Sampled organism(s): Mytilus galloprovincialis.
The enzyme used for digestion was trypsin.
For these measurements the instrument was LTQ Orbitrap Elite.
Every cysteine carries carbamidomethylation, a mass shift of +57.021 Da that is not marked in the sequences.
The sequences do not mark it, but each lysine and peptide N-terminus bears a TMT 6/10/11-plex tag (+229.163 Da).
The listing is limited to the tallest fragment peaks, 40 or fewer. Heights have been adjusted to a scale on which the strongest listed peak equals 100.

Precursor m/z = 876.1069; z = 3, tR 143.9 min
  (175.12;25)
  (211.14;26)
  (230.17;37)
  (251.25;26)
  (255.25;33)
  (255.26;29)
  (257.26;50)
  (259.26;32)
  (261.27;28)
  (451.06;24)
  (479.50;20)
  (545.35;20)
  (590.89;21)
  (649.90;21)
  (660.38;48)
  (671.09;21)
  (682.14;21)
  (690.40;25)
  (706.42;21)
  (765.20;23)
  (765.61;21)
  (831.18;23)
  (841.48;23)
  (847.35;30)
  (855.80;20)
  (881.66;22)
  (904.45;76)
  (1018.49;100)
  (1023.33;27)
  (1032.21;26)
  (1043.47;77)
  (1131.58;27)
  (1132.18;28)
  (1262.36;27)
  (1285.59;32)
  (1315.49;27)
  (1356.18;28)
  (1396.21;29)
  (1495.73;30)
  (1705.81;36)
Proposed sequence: TTLDEDNLPLIEPVENNEGER, probability 0.90
Mods: only the fixed ones
Formula: C108[13C]4H181N28[15N]O43
Matched intensity: 43%
Cleavages seen: 9 of 20
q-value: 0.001
Precursor neutral mass: 2625.299 Da
Order not fixed by the main ion series: T1-L3, E5-D6, P9-L10, I11-E12, P13-V14, E15-E20
Peak identities:
y1: 175.12
whole tag: 230.17
b3: 545.35
b4: 660.38
y7: 847.35
b6: 904.45
b7: 1018.49
y9: 1043.47
b8: 1131.58
y11: 1285.59
y13: 1495.73
y15-17: 1705.81